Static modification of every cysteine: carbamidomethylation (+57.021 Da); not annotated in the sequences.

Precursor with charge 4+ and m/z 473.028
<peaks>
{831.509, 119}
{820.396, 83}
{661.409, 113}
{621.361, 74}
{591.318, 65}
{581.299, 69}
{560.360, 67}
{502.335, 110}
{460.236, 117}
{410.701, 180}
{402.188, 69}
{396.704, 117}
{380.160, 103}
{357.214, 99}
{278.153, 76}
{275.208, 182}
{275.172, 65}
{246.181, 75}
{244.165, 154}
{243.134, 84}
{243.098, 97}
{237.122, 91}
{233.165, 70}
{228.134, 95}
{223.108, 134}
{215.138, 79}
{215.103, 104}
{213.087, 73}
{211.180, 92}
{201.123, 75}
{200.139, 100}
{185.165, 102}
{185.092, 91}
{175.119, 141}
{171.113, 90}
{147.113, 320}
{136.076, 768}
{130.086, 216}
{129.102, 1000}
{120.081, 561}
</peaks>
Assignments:
  147.11 y1+ +K
  275.21 y2+ +K
  502.34 y4+ +NI
  357.21 b3+ +KID
  820.40 b7+
  410.70 b7++
  460.24 b8++ +V
  581.30 b10++ +LE
  129.10 y1-H2O+
  130.09 y1-NH3+
  402.19 b7-NH3++
Proposed sequence: KIDPNDHVLELINIKK, probability 0.90
PTMs: none
Elemental formula: C85H145N23O25
Monoisotopic mass: 1888.0782 Da
Intensity explained: 39%
Bond coverage: 7 of 15
Protein: Oligopeptide/dipeptide ABC transporter, ATP-binding protein (TDE_1076, Q73NS6)
Location: 7-22
Observed mass: 1888.083 Da
Stretches of unproven order: K1-D3, P4-H7, L9-E10, N13-I14

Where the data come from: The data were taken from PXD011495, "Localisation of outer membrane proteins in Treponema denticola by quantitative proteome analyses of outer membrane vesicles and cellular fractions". Origin (species): Treponema denticola ATCC 35405. Experimental condition: strain: ATCC 35405. The protein sample was treated with trypsin for digestion. MS used: Q Exactive.